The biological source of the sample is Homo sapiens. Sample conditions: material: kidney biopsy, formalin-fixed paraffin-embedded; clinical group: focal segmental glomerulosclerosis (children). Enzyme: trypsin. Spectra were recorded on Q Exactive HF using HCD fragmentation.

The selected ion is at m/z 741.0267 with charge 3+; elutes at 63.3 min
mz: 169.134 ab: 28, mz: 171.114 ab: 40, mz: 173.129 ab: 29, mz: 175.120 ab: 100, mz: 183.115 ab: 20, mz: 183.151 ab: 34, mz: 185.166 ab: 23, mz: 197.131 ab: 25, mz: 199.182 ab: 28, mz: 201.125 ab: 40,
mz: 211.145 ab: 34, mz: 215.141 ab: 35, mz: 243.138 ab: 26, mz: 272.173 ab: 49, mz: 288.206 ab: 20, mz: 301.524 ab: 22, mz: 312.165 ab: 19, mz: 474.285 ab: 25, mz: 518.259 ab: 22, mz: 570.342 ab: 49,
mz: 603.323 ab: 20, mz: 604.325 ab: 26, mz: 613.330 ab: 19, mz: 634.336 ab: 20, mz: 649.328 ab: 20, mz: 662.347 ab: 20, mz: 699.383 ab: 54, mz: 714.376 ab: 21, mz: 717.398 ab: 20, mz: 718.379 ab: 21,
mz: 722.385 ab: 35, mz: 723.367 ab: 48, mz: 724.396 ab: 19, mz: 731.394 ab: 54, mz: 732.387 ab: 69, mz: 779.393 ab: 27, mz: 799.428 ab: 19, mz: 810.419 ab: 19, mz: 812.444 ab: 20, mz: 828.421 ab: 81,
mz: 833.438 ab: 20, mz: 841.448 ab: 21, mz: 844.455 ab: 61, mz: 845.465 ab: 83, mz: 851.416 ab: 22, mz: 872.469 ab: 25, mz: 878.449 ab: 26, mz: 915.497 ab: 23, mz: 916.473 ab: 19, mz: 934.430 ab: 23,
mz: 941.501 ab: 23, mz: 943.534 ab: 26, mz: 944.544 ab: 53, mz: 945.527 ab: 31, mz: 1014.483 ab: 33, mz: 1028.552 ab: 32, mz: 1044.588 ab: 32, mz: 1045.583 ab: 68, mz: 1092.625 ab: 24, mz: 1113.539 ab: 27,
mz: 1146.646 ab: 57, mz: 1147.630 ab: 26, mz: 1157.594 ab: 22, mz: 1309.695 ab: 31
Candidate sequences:
1) GLENM[+15.9949]GADFLESLEEGQLPR - 90%
Chemical formula: C94H149N25O35S; Theoretical neutral mass: 2220.0369 Da; Precursor error: +9.6 ppm; Bonds covered: 9 of 19; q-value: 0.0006; Protein's organism: Homo sapiens
Fragment ions: y1 at 175.120 | y7 at 828.421 | y6 at 699.383 | y5 at 570.342 | y2 at 272.173 | b2 at 171.114 | y9 at 1028.552 | y8 at 941.501 | y10 at 1157.594 | y7-H2O at 810.419